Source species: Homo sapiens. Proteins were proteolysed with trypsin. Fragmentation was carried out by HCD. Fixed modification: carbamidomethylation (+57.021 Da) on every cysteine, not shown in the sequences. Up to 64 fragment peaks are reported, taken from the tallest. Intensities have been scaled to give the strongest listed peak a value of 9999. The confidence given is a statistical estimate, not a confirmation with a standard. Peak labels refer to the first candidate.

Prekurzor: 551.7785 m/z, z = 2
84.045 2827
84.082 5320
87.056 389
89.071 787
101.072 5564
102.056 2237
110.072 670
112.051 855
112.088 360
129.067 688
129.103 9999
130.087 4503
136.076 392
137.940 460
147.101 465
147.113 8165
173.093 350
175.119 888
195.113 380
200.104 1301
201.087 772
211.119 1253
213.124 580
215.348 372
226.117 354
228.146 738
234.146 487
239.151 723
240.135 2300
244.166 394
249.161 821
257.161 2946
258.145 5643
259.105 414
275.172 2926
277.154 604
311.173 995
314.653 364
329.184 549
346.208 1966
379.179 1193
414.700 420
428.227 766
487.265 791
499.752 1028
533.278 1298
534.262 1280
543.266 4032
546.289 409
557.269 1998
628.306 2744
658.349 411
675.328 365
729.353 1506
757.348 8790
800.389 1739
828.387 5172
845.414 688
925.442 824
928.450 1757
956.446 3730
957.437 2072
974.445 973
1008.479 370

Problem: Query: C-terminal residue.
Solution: Lysine, written K.

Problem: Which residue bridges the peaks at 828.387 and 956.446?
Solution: The two peaks differ by 128.059; this matches glutamine (Q), residue mass 128.059.

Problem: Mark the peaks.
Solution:
147.113,y1
275.172,y2
346.208,y3
546.289,y5
675.328,y6
228.146,b2
428.227,b4
557.269,b5
628.306,b6
314.653,b6 2+
757.348,b7
379.179,b7 2+
828.387,b8
414.700,b8 2+
956.446,b9
129.103,y1-H2O
130.087,y1-NH3
257.161,y2-H2O
258.145,y2-NH3
329.184,y3-NH3
211.119,b2-NH3
729.353,a7
800.389,a8
928.450,a9
543.266,prec-NH3 2+
173.093,int. AE-CO
200.104,int. AQ
201.087,int. AE
84.045,E-H2O immonium
84.082,K-NH3 immonium
101.072,Q immonium
102.056,E immonium
112.088,R-NH3 immonium

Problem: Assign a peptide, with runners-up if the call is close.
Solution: ARAEEAEAQK
Confidence: high

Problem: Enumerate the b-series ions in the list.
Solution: b2, b4, b5, b6, b7, b8 and b9.